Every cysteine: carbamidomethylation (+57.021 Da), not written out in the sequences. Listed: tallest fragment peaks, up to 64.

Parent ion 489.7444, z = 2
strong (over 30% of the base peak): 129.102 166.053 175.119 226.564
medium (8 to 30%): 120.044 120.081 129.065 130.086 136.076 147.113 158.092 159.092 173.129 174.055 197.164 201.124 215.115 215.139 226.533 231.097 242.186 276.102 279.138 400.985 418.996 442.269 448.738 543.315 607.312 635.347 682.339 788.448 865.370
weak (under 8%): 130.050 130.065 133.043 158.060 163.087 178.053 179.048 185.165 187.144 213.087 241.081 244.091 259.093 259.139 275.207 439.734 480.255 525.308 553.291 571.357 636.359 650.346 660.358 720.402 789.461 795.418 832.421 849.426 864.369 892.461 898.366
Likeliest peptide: EEIKAELM(ox) (prob. 99%)
Calculated monoisotopic mass: 977.4739 Da; From protein: Uncharacterized protein (Ferpe_1916, H9UEM2); Location: 117-124; Organism: Fervidobacterium pennivorans; Neutral mass: 977.474 Da; Specificity: one end was not made by the enzyme
Marked peaks:
- y1, 166.053
- y2, 279.138
- y5, 607.312
- y6, 720.402
- b2, 259.093
- y2-CH4SO, 215.139
- y5-CH4SO, 543.315
- b2-H2O, 241.081
- b6-H2O, 682.339
- b7-H2O, 795.418
- a2, 231.097

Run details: Species: Fervidobacterium pennivorans DSM 9078. Proteins were extracted by bead-beating, briefly run into SDS-PAGE as a single band, alkylated and digested with trypsin. Peptides were analysed on an Orbitrap Exploris 480 in data-dependent mode and quantified by spectral counting. Conditions of this sample: strain: DSM 9078; genome: CP003260. The enzyme used for digestion was trypsin. Measured on Orbitrap Exploris 480.